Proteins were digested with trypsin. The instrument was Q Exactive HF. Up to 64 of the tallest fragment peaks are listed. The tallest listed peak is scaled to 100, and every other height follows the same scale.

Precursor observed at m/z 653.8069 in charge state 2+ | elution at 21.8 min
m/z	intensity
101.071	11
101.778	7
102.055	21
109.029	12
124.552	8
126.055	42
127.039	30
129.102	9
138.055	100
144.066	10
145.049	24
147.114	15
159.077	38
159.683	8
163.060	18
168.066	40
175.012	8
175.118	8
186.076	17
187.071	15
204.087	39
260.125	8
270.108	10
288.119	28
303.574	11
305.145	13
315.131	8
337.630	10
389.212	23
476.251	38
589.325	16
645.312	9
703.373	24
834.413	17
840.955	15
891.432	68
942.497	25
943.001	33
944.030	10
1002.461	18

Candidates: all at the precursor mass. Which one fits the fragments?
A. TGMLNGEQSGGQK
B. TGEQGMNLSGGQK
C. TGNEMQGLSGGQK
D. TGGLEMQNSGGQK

Final answer: B, TGEQGMNLSGGQK. b and y ions matched: 4 for A, 9 for B, 5 for C and 4 for D.

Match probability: 99%
Fragment matches: y(9) 891.43; y(5) 476.25; b(2) 159.08; b(3) 288.12; y(7) 703.37; y(4) 389.21; imm(E) 102.06; y(10)-NH3 1002.46; y(8) 834.41; y(6) 589.33; y(1) 147.11; imm(Q) 101.07; b(3)-H2O 270.11; y(1)-H2O 129.10; GEQ internal 315.13; a(3) 260.13